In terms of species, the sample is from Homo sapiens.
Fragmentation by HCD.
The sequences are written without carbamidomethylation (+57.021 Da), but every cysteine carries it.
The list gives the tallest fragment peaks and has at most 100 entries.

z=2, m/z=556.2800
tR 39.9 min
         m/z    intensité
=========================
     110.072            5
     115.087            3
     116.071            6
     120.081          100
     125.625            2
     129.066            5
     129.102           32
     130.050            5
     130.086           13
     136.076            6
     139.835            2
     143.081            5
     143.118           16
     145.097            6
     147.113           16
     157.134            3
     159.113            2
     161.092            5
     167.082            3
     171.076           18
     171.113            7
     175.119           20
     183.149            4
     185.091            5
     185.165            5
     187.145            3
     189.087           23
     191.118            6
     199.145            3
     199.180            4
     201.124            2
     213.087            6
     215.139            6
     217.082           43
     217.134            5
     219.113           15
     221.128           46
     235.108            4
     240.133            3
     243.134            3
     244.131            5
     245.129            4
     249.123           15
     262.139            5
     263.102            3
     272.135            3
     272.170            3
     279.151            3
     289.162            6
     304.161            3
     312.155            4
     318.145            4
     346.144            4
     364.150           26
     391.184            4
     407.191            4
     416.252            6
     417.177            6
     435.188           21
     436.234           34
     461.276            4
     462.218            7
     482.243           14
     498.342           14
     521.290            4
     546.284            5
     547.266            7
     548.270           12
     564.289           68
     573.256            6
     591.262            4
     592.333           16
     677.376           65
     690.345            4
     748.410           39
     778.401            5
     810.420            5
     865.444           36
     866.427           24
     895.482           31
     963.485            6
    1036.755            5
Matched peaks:
mz,ion
120.081,imm(F)
175.119,y1
189.087,a2
191.118,int. FA-CO
217.082,b2
219.113,int. FA
235.108,int. DF-CO
263.102,int. DF
272.135,y2-NH3
289.162,y2
346.144,b3-H2O
364.150,b3
407.191,a4
417.177,b4-H2O
435.188,b4
436.234,y3
548.270,b5
564.289,y4
677.376,y5
748.410,y6
895.482,y7
What it could be:
1) TDFAIQFNR [confident]
Monoisotopic mass: 1110.5458 Da; Precursor mass error: -0.3 ppm; Explained intensity: 53%; Bond coverage: 7 of 8; Species: Homo sapiens; Neutral mass: 1110.545 Da